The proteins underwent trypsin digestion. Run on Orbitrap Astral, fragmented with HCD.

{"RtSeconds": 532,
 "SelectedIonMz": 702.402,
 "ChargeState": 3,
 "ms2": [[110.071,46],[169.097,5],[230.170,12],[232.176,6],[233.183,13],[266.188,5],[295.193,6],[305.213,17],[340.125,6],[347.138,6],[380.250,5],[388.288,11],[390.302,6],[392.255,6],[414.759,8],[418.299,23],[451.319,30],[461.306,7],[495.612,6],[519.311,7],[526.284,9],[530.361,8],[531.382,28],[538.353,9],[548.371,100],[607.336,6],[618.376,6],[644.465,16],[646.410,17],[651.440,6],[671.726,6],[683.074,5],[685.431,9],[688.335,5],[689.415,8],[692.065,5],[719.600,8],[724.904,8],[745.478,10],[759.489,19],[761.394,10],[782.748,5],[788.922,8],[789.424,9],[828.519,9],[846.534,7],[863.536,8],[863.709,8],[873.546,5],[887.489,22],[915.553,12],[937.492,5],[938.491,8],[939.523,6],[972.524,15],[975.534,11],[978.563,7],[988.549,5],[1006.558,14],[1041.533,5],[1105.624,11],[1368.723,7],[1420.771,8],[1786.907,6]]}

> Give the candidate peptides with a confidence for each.
[TMTpro]-LLLDSC[Carbamidomethyl]VISDHPK[TMTpro] - 0.99

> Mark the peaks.
451.319,y1
548.371,y2
685.431,y3
887.489,y5
418.299,b1
531.382,b2
644.465,b3
759.489,b4
1006.558,b6
1105.624,b7
1420.771,b10
530.361,y2-H2O
828.519,b5-H2O
988.549,b6-H2O
390.302,a1
978.563,a6
340.125,int. SDH
347.138,int. SC[Carbamidomethyl]V
110.071,immonium H
305.213,intact tag

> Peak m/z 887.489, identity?
It is y5 at m/z 887.489: the last 5 residues (SDHPK), charge 1+.